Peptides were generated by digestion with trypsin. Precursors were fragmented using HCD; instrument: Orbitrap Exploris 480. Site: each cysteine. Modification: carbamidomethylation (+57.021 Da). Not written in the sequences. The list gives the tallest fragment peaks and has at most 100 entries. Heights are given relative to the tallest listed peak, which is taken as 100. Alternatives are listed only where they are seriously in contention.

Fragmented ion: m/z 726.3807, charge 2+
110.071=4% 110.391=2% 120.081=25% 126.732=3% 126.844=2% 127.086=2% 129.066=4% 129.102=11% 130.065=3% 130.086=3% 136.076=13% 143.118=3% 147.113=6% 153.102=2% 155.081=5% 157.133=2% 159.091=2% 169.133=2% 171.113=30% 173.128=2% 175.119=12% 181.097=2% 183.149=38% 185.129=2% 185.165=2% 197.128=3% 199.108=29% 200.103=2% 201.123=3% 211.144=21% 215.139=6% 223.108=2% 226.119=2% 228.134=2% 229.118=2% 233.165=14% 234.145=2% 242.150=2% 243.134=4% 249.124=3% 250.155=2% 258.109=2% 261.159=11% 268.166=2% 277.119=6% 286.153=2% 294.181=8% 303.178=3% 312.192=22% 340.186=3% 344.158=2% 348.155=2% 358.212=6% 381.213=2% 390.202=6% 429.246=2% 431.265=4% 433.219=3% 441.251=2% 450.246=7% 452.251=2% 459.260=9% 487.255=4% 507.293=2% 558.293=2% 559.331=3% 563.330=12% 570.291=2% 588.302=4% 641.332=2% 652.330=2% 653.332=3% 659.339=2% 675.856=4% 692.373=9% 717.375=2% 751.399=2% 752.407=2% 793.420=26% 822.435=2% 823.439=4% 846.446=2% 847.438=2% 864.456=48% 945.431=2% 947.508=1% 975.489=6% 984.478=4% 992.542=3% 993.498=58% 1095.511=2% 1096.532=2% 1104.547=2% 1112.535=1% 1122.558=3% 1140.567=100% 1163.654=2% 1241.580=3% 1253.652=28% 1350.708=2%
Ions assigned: 120.081 -> imm. F, 171.113 -> a2, 175.119 -> y1, 181.097 -> b2-H2O, 183.149 -> internal PI-CO, 199.108 -> b2, 211.144 -> internal PI, 215.139 -> internal EL-CO, 233.165 -> internal IF-CO, 243.134 -> internal EL, 249.124 -> internal FE-CO, 261.159 -> internal IF, 277.119 -> internal FE, 286.153 -> y2-NH3, 294.181 -> b3-H2O, 303.178 -> y2, 312.192 -> b3, 348.155 -> internal FEA, 358.212 -> internal PIF, 390.202 -> internal IFE, 431.265 -> a4, 433.219 -> y3-NH3, 441.251 -> b4-H2O, 450.246 -> y3, 459.260 -> b4, 487.255 -> internal PIFE, 558.293 -> internal PIFEA, 563.330 -> y4, 570.291 -> b5-H2O, 588.302 -> b5, 641.332 -> b6-H2O, 659.339 -> b6, 675.856 -> y11^2, 692.373 -> y5, 717.375 -> parent-H2O^2, 793.420 -> y6, 846.446 -> y7-H2O, 847.438 -> y7-NH3, 864.456 -> y7, 975.489 -> y8-H2O, 993.498 -> y8, 1122.558 -> y9-H2O, 1140.567 -> y9, 1253.652 -> y10, 1350.708 -> y11
Assignment: TPIFEATELFQR (0.99)
Elemental formula: C67H102N16O20
Calculated monoisotopic mass: 1450.7456 Da
Precursor mass error: +0.8 ppm
Cleavages seen: 11 of 11
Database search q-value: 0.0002
Observed mass: 1450.747 Da
Order taken from the database: none